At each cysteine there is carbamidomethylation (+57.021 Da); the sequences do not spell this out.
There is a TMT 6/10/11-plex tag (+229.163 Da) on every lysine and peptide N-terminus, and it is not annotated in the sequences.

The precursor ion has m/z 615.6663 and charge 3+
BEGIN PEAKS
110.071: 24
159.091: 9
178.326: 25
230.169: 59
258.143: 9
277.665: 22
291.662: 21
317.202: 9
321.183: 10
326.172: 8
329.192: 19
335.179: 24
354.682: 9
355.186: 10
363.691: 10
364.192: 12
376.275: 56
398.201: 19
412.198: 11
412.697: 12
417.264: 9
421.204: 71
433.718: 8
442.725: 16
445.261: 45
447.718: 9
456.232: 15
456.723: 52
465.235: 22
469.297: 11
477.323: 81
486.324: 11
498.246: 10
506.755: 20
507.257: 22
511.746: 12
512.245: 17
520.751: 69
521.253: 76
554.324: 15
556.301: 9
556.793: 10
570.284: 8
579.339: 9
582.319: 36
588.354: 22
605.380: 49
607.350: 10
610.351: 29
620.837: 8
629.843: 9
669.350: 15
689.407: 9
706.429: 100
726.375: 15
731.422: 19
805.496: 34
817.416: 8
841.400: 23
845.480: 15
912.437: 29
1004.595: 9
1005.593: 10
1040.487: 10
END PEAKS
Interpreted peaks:
y1 +K	376.275
y2 +T	477.323
y3 +Q	605.380
y4 +T	706.429
y5 +V	805.496
y7 +AQ	1004.595
b1 +S	317.202
b2 +Q	445.261
b3 +H	582.319
b3^2	291.662
b4 +S	669.350
b4^2	335.179
b5 +G	726.375
b5^2	363.691
b6 +N(+0.98)	841.400
b6^2	421.204
b7 +A	912.437
b7^2	456.723
b8 +Q	1040.487
b8^2	520.751
b9^2 +V	570.284
y3-NH3	588.354
y4-NH3	689.407
b4-H2O^2	326.172
b5-H2O^2	354.682
b6-H2O^2	412.198
b7-H2O^2	447.718
b8-H2O^2	511.746
a2	417.264
a3	554.324
Imm-H	110.071
tag ion	230.169
b6-H2O^2 iso1	412.697
b8^2 iso1	521.253
y7 iso1	1005.593
Shortlist: {"SQHSGN(+0.98)AQVTQTK": "near certain, 99%"}
PTMs: deamidation on N6; Calculated mass: 1843.9794 Da; Mass error: -1.3 ppm; Bonds covered: 12 of 12; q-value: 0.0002; Protein match: ATP-dependent RNA helicase DDX1 (DDX1, Q92499); Location: 269-281; Taxon: Homo sapiens; Precursor neutral mass: 1843.977 Da

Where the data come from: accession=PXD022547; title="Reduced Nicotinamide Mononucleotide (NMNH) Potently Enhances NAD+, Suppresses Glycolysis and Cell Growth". Sample organism: Homo sapiens. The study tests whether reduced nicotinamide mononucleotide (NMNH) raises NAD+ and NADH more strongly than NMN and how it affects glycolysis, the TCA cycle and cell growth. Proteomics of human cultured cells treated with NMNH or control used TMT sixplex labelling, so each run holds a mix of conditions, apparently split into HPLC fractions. Recorded for this sample: material: cultured cells. Proteolysis was carried out with trypsin. Acquired on Orbitrap Fusion Lumos with HCD.